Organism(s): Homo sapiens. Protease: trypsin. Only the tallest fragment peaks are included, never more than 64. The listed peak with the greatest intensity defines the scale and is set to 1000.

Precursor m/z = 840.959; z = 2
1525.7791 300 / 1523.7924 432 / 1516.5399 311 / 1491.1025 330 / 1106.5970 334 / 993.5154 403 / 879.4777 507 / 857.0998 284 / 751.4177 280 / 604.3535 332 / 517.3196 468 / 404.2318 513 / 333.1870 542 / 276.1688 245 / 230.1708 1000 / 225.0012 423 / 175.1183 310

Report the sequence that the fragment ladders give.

At charge 2+, a precursor m/z of 840.959 gives a neutral mass of 1679.903 Da.

Starting from water plus a proton (19.018), the y series reads from the C-terminus:
y1 175.1183: +156.1005 = R
y2 276.1688: +101.0505 = T
y3 333.1870: +57.0182 = G
Interval from the last y ion to the full peptide (MH+): 1347.72 = residues left unassigned

b series read N-terminus first; origin at a proton (1.007):
b2 404.2318: +403.2245 = a gap consistent with S + S, after taking off the terminal +229.16
b3 517.3196: +113.0878 = L/I
b4 604.3535: +87.0339 = S
b5 751.4177: +147.0642 = F
b6 879.4777: +128.0600 = Q
b7 993.5154: +114.0377 = N
b8 1106.5970: +113.0816 = L/I

Across the two ladders, b 1106.5970 to the complement of y 333.1870: 242.13 = a gap that may be E + L/I (this step gives no order)

Putting the steps together: <gap 403.2245>LSFQNL<gap 242.13>GTR. This is not a full sequence. I and L are not distinguished.

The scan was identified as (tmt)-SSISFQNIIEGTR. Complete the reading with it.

403.2245: (tmt)-SS, 403.227 by calculation
242.13: IE, 242.127 by calculation
Its calculated mass is 1679.905 Da, and the precursor gives 1679.903.

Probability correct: 99%
Identified fragments: y1 175.1183, cleaved tag 230.1708, y2 276.1688, y3 333.1870, b2 404.2318, b3 517.3196, b4 604.3535, b5 751.4177, b6 879.4777, b7 993.5154, b8 1106.5970